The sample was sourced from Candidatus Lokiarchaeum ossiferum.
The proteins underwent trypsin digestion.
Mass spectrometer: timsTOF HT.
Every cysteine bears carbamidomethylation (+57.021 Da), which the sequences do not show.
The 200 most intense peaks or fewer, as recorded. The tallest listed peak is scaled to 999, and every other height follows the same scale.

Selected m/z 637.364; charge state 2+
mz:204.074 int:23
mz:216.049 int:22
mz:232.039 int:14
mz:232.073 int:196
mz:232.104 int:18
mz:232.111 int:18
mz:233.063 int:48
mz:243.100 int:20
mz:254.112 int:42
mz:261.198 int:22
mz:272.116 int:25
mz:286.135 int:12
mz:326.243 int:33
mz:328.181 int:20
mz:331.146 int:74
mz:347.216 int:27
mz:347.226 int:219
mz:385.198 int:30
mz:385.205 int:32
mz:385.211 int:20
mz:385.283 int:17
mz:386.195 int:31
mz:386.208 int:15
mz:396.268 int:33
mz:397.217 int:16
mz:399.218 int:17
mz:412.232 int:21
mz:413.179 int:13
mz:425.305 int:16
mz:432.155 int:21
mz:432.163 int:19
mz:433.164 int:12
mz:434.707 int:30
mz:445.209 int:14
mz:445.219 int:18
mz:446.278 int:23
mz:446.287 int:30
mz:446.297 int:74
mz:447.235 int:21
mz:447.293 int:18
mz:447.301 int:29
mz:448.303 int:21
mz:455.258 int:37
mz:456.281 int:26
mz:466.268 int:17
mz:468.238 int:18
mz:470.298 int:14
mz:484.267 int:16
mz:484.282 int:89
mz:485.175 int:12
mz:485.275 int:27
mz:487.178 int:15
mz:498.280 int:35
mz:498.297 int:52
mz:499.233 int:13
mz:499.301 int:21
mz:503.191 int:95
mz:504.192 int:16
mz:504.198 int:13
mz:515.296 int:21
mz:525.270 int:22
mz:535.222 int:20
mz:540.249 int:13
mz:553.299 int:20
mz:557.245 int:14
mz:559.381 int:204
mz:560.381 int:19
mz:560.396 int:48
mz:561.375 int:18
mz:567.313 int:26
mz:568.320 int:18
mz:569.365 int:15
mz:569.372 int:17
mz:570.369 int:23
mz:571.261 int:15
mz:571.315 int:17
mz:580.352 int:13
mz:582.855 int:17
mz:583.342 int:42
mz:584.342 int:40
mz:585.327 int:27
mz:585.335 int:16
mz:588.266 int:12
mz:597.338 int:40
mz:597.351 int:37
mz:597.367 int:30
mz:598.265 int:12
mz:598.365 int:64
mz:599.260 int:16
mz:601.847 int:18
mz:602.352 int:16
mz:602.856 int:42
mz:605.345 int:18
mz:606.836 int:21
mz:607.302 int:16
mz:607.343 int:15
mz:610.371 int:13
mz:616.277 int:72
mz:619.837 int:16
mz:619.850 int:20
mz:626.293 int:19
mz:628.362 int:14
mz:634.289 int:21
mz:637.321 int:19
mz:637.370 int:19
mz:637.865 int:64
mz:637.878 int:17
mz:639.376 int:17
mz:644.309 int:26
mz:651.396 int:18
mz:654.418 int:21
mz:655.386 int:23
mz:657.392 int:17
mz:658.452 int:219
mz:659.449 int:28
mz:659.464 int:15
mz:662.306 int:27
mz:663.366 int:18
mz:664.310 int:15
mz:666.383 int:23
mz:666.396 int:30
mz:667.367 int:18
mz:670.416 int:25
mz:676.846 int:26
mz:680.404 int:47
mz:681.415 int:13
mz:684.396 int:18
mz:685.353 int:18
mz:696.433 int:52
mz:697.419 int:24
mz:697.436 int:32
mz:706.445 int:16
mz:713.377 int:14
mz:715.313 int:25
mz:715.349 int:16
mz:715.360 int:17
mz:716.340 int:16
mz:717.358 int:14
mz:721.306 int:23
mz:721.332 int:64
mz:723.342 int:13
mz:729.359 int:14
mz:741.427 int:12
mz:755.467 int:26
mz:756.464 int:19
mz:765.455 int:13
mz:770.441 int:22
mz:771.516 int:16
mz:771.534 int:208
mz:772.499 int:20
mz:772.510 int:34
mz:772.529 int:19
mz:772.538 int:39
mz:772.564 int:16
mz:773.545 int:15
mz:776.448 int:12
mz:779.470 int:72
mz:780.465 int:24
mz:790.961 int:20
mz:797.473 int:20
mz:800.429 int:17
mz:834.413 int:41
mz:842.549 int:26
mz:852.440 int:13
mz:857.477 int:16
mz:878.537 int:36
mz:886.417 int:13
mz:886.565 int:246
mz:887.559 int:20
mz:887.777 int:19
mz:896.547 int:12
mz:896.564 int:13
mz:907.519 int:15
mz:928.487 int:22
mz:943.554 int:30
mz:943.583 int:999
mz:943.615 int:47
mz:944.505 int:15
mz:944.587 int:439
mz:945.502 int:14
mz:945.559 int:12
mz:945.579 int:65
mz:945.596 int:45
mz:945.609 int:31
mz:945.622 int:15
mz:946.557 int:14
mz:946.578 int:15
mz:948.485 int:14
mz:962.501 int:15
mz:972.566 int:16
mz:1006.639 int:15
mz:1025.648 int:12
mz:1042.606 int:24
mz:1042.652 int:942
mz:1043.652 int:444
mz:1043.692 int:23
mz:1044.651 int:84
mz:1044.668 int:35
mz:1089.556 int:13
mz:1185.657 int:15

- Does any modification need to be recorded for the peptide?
  No, none.

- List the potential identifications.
  * ACVGDLVIVSIK (confidence 99%)

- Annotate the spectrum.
  943.583 is y9 | 1042.652 is y10 | 1043.652 is y10 13C | 944.587 is y9 13C | 886.565 is y8 | 658.452 is y6 | 347.226 is y3 | 771.534 is y7 | 559.381 is y5 | 232.073 is b2 | 503.191 is b5 | 1044.651 is y10 13C2 | 446.297 is y4 | 331.146 is b3 | 616.277 is b6 | 326.243 is int. LVI | 447.301 is y4 13C | 432.155 is int. CVGD | 385.211 is int. VGDL | 560.381 is y5 13C | 601.847 is y11^2+ | 602.352 is y11^2+ 13C | 504.192 is b5 13C | 715.349 is b7 | 1185.657 is y11-NH3 | 628.362 is precursor-H2O^2+ | 504.198 is b5 13C | 485.175 is b5-H2O | 598.265 is b6-H2O

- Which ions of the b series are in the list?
  b2, b3, b5, b6 and b7.